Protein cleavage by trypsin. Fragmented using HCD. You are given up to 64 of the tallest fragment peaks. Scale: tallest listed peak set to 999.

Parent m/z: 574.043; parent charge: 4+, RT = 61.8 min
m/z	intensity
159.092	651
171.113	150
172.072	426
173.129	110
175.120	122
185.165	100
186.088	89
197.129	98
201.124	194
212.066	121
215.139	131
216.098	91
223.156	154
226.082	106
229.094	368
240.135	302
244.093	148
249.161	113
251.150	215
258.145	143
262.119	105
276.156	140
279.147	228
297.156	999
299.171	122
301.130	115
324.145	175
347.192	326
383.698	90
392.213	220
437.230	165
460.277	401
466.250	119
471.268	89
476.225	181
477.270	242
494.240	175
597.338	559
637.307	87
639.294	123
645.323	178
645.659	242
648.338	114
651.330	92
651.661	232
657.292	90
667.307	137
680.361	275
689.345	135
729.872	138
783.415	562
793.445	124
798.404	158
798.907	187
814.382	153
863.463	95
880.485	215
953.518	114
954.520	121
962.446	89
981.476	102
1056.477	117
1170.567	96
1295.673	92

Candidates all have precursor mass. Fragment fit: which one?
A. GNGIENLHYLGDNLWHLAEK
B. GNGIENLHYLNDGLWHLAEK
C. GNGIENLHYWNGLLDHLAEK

B = GNGIENLHYLNDGLWHLAEK. Matched fragment ions of the b and y series: 14 for A, 16 for B and 12 for C.

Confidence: almost certain, 99%
Labelled peaks: 276.156 [y2]; 347.192 [y3]; 460.277 [y4]; 597.338 [y5]; 299.171 [y5^2]; 783.415 [y6]; 392.213 [y6^2]; 953.518 [y8]; 477.270 [y8^2]; 1295.673 [y11]; 648.338 [y11^2]; 729.872 [y12^2]; 798.404 [y13^2]; 651.330 [y16^3]; 172.072 [b2]; 229.094 [b3]; 258.145 [y2-18]; 383.698 [y6-17^2]; 212.066 [b3-17]; 171.113 [internal-GI]; 216.098 [internal-EN-28]; 223.156 [internal-LH-28]; 226.082 [internal-EN-18]; 244.093 [internal-EN]; 251.150 [internal-LH]; 301.130 [internal-HY]; 324.145 [internal-WH]; 437.230 [internal-LWH]; 494.240 [internal-ENLH]; 159.092 [imm W]; 798.907 [y13^2 M+1]; 954.520 [y8 M+1]